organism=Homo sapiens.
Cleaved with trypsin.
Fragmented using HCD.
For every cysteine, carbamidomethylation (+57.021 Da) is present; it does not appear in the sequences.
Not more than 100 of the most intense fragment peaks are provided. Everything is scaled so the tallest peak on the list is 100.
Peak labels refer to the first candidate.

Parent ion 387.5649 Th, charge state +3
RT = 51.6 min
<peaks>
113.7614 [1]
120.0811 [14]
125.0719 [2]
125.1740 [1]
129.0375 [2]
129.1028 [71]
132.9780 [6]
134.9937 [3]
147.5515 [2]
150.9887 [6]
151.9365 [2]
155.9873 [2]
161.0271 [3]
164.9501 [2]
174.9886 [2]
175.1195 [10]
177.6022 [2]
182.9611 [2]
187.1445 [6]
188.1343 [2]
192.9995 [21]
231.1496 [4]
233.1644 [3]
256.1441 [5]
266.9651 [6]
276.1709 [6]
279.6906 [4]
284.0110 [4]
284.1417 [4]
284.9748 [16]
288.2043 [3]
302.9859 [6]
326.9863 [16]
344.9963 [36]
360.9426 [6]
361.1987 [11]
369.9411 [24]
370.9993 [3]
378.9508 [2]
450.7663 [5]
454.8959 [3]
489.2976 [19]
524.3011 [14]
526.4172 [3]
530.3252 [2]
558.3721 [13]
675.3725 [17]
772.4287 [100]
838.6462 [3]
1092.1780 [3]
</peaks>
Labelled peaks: 175.1195 (y(1)); 361.1987 (y(2)); 489.2976 (y(3)); 675.3725 (y(4)); 772.4287 (y(5)); 450.7663 (y(6)^2+); 524.3011 (y(7)^2+); 233.1644 (a(2)); 120.0811 (imm F)
Candidate peptides:
#1 IFKPWKWR | confident, 99%
Modified residues: none | Monoisotopic mass: 1159.6655 Da | Share of listed intensity explained: 39%